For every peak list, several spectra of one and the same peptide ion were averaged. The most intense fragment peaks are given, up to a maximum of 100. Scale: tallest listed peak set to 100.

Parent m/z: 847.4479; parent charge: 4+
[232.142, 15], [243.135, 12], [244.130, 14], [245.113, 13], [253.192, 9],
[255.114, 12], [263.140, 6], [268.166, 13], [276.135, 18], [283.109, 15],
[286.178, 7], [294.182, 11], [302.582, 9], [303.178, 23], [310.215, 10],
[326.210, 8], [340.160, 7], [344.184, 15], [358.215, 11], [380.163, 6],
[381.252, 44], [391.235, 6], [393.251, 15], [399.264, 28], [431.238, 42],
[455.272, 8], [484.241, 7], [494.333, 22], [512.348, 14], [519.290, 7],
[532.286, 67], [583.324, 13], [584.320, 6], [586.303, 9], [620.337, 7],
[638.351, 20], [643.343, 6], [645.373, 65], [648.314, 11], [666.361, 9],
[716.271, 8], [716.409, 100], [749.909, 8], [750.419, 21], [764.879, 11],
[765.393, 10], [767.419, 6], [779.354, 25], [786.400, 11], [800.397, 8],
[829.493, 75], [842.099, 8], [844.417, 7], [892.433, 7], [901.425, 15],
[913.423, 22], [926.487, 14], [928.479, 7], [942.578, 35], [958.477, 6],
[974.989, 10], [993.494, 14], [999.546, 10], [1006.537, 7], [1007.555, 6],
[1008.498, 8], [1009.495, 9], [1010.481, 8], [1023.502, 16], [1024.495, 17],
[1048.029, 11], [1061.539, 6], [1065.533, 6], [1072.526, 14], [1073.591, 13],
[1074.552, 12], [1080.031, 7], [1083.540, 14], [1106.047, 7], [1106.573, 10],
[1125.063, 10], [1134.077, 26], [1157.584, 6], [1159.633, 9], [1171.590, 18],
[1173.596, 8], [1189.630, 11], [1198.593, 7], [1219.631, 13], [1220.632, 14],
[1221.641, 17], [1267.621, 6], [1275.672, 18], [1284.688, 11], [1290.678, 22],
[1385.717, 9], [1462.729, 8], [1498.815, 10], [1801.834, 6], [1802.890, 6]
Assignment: ALITLPEN(deam)AHVMPPVVIEDASDMLLAITQAGR
Reliability: 90%
Explained intensity: 45%; Order not shown by the fragments: A1-T4, P6-A20, S21-D22, G31-R32
Peak annotations:
  232.142 y2 +GR
  303.178 y3 +A
  431.238 y4 +Q
  532.286 y5 +T
  645.373 y6 +I
  716.409 y7 +A
  829.493 y8 +L
  942.578 y9 +L
  1275.672 y12 +SDM
  638.351 y12++
  399.264 b4
  512.348 b5 +L
  1157.584 b22++
  586.303 y11-NH3++
  381.252 b4-H2O
  494.333 b5-H2O
  1048.029 b20-NH3++
  243.135 int. IE
  268.166 int. AIT-H2O
  286.178 int. AIT
  294.182 int. PPV
  358.215 int. MLL
  393.251 int. PPVV

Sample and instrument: The sample material stems from Escherichia coli. Ions fragmented via HCD.